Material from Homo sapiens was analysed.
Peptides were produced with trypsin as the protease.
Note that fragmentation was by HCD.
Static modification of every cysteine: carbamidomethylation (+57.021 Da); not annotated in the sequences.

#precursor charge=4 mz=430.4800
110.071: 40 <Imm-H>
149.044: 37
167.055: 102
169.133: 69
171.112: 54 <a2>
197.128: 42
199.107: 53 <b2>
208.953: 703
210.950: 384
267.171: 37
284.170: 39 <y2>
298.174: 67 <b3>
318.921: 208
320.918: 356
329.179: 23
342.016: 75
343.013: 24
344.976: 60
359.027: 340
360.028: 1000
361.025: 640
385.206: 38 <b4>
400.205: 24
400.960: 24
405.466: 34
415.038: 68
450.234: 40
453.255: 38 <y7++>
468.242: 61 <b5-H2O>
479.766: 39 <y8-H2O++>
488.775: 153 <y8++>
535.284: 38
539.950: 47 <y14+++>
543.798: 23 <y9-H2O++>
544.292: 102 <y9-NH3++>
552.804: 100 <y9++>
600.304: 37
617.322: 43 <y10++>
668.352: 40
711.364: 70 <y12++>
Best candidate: TPVSTEQASRIHQHK
Match confidence: secure, 99%
Modifications: none
Elemental formula: C72H119N25O24
Theoretical neutral mass: 1717.8860 Da
Intensity explained: 18%
Protein's organism: Homo sapiens
Order taken from the database: S9-Q13, H14-K15